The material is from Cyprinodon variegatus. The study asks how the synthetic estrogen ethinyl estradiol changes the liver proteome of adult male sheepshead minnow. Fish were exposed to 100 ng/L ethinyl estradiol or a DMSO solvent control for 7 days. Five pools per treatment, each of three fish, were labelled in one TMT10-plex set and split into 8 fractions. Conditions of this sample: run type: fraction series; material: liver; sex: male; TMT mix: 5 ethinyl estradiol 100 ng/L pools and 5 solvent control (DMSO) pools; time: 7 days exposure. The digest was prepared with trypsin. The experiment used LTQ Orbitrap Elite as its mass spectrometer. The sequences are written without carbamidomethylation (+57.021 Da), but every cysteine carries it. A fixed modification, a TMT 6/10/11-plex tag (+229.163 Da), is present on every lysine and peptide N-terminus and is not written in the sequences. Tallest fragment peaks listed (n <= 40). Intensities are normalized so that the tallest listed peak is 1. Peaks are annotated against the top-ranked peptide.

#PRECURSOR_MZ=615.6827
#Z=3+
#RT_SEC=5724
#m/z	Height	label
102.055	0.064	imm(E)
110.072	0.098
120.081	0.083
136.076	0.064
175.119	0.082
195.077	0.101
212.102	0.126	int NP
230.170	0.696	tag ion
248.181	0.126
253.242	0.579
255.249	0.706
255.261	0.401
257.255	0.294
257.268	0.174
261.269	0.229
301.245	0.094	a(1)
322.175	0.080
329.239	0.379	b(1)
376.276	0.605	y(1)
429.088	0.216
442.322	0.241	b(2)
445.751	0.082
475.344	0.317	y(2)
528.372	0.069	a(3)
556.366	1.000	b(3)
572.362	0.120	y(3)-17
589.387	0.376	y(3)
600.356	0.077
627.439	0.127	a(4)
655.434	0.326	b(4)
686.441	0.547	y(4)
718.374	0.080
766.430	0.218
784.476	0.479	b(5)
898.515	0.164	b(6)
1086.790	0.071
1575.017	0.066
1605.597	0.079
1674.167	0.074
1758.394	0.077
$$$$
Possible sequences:
#1 VLNVENM(ox)NPNVK (99%)
Molecular formula: C74[13C]8H139N19[15N]2O24S; Cleavages seen: 10 of 11; Species: Cyprinodon variegatus; Neutral mass: 1844.026 Da